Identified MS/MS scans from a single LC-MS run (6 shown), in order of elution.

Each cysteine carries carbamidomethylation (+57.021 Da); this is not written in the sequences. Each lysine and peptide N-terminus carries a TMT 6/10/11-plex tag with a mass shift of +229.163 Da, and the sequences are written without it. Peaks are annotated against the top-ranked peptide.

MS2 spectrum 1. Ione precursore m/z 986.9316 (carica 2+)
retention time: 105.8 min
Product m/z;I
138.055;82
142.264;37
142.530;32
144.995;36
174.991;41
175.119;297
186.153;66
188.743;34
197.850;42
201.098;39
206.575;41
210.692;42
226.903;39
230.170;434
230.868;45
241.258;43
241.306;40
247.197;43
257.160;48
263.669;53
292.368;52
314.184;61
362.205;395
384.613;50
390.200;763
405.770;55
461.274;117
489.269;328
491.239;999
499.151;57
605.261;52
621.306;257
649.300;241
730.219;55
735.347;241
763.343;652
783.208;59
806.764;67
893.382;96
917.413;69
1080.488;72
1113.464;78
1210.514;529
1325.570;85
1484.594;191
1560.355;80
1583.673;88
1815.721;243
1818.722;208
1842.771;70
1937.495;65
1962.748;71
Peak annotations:
* 175.119 = y1 +R
* 491.239 = y4 +CGV
* 893.382 = y8
* 1113.464 = y10 +GY
* 1210.514 = y11 +P
* 1484.594 = y13 +CN
* 390.200 = b1 +C
* 489.269 = b2 +V
* 649.300 = b3 +C
* 763.343 = b4 +N
* 917.413 = b6 +PG
* 1080.488 = b7 +Y
* 257.160 = y2-NH3
* 314.184 = y3-NH3
* 362.205 = a1
* 461.274 = a2
* 621.306 = a3
* 735.347 = a4
* 605.261 = internal-PGYTGE
* 230.170 = whole tag
Peptide call: CVCNPGYTGEDCGVR - confident, 99%

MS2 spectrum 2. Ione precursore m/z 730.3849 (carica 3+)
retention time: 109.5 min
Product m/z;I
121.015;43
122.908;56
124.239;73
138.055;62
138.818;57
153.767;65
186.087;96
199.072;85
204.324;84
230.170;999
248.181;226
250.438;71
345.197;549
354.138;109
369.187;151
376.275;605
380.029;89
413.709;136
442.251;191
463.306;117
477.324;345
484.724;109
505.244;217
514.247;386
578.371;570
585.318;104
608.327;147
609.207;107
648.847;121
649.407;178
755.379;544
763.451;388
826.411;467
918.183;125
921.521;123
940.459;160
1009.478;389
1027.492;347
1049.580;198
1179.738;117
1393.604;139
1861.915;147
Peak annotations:
* 376.275 = y1 +K
* 477.324 = y2 +T
* 578.371 = y3 +T
* 649.407 = y4 +A
* 763.451 = y5 +N
* 921.521 = y7 +SA
* 1049.580 = y8 +Q
* 345.197 = b1 +D
* 442.251 = b2 +P
* 755.379 = b5 +PSE
* 826.411 = b6 +A
* 940.459 = b7 +N
* 1027.492 = b8 +S
* 608.327 = b4-H2O
* 1009.478 = b8-H2O
* 186.087 = internal-AN
* 230.170 = whole tag
Peptide call: DPPSEANSIQSANATTK - confident, 99%

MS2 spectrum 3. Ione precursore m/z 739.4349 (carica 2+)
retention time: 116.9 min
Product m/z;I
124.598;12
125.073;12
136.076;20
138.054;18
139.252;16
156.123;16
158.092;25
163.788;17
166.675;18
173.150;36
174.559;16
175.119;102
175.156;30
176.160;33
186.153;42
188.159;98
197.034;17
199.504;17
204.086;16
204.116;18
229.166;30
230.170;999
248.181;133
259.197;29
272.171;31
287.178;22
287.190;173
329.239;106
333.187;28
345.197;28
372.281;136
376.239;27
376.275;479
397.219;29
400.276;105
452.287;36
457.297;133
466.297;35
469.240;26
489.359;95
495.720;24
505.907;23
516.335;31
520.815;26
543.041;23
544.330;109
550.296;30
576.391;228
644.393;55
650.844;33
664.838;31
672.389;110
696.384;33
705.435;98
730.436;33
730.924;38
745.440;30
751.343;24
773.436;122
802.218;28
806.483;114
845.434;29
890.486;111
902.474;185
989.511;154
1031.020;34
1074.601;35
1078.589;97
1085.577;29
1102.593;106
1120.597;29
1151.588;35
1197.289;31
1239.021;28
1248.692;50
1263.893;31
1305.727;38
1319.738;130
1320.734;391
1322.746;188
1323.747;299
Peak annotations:
* 376.275 = y1 +K
* 489.359 = y2 +L
* 576.391 = y3 +S
* 705.435 = y4 +E
* 806.483 = y5 +T
* 1078.589 = y8 +GSQ
* 287.190 = b1 +G
* 400.276 = b2 +L
* 457.297 = b3 +G
* 544.330 = b4 +S
* 672.389 = b5 +Q
* 773.436 = b6 +T
* 902.474 = b7 +E
* 989.511 = b8 +S
* 1102.593 = b9 +L
* 1085.577 = b9-NH3
* 259.197 = a1
* 372.281 = a2
* 516.335 = a4
* 644.393 = a5
* 745.440 = a6
* 1074.601 = a9
* 730.436 = p-H2O++
* 730.924 = p-NH3++
* 230.170 = whole tag
Peptide call: GLGSQTESLK - confident, 99%

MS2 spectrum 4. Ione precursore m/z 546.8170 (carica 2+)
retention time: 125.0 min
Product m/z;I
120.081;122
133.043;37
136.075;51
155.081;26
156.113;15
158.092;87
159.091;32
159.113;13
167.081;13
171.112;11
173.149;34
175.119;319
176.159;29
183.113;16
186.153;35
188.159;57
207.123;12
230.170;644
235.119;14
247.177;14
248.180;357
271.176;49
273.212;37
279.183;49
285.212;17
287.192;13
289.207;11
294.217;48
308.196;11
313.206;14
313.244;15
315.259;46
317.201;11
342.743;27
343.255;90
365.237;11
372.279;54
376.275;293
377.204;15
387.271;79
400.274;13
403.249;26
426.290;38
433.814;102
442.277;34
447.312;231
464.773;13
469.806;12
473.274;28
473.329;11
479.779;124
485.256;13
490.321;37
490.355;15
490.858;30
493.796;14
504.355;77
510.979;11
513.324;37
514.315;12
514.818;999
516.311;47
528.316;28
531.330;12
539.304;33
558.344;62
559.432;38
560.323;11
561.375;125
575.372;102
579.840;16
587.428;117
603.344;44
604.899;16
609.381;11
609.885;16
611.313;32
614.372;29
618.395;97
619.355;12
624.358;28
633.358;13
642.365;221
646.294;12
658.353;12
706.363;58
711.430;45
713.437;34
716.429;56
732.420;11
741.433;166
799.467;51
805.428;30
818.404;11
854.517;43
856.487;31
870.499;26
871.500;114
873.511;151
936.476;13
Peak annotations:
* 175.119 = y1 +R
* 387.271 = y3 +VL
* 516.311 = y4 +E
* 603.344 = y5 +S
* 716.429 = y6 +L
* 377.204 = b1 +M(ox)
* 706.363 = b4 +LSE
* 805.428 = b5 +V
* 158.092 = y1-NH3
* 271.176 = y2-NH3
* 426.290 = b2-CH4SO
* 513.324 = b3-CH4SO
* 642.365 = b4-CH4SO
* 741.433 = b5-CH4SO
* 854.517 = b6-CH4SO
* 514.818 = p-CH4SO++
* 230.170 = whole tag
Peptide call: M(ox)LSEVLR - fairly confident, 90%

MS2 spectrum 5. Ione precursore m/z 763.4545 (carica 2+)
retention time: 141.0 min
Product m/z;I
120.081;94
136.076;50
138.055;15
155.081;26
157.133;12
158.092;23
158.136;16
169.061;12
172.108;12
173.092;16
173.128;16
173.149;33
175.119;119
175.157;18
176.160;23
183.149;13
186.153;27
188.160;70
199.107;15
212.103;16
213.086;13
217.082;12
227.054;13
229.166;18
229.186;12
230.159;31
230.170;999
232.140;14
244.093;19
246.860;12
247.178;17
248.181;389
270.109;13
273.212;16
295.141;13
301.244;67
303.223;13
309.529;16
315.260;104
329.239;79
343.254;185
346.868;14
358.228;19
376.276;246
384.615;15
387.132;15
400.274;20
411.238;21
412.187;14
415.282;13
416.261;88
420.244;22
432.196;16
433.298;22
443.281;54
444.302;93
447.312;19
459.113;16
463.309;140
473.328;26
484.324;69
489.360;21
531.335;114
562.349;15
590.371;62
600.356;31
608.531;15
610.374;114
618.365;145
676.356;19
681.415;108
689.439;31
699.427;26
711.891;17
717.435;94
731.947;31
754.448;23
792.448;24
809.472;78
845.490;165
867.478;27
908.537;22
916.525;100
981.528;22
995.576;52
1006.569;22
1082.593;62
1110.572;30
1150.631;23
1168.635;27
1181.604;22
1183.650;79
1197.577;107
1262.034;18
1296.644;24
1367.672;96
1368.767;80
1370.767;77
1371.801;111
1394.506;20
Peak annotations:
* 376.276 = y1 +K
* 463.309 = y2 +S
* 610.374 = y3 +F
* 681.415 = y4 +A
* 809.472 = y5 +Q
* 908.537 = y6 +V
* 995.576 = y7 +S
* 1082.593 = y8 +S
* 1183.650 = y9 +T
* 343.254 = b1 +L
* 444.302 = b2 +T
* 531.335 = b3 +S
* 618.365 = b4 +S
* 717.435 = b5 +V
* 845.490 = b6 +Q
* 916.525 = b7 +A
* 1150.631 = b9 +FS
* 792.448 = y5-NH3
* 600.356 = b4-H2O
* 699.427 = b5-H2O
* 315.260 = a1
* 590.371 = a4
* 689.439 = a5
* 754.448 = p-H2O++
* 120.081 = imm F
* 230.170 = whole tag
Peptide call: LTSSVQAFSK - confident, 99%

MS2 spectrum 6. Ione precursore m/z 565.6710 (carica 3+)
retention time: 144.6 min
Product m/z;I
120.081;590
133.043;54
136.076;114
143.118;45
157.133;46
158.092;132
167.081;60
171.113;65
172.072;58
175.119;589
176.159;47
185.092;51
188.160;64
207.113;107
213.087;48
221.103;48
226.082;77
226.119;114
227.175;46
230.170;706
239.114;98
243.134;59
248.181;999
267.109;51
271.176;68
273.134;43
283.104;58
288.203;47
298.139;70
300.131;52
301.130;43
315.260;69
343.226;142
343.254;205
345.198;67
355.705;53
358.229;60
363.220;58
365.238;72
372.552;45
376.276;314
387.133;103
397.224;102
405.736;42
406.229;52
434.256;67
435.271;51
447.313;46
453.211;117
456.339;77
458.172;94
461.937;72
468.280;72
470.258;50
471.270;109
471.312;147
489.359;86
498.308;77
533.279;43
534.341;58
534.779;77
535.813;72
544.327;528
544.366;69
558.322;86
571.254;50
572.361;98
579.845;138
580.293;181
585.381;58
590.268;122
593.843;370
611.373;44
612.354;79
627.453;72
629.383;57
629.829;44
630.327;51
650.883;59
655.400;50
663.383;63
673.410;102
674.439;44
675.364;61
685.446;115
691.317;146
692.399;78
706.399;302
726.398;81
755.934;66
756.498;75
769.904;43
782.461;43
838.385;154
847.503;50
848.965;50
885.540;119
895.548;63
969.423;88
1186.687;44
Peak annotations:
* 175.119 = y1 +R
* 288.203 = y2 +L
* 627.453 = y5 +LLL
* 756.498 = y6 +E
* 885.540 = y7 +E
* 343.254 = b1 +L
* 471.312 = b2 +Q
* 572.361 = b3 +T
* 673.410 = b4 +T
* 405.736 = b5++ +H
* 470.258 = b6++ +E
* 534.779 = b7++ +E
* 158.092 = y1-NH3
* 271.176 = y2-NH3
* 655.400 = b4-H2O
* 397.224 = b5-NH3++
* 315.260 = a1
* 544.366 = a3
* 230.170 = whole tag
Peptide call: LQTTHEELLLLR - confident, 99%
Further peaks fit a co-eluting peptide: DSEREAIEVFIR (3+, m/z 564.98): y3 435.271, y4 534.341, y5 663.383, y7 847.503

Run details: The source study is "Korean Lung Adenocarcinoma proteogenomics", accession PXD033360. In terms of species, the sample is from Homo sapiens. Sample details: material: lung tissue; clinical group: never-smoker lung adenocarcinoma without EGFR or ALK alteration; extract: tryptic peptides, high-pH reversed-phase fraction, global proteome; fraction: 21. Digestion was done with trypsin. Spectra were acquired by HCD fragmentation; the instrument was Q Exactive.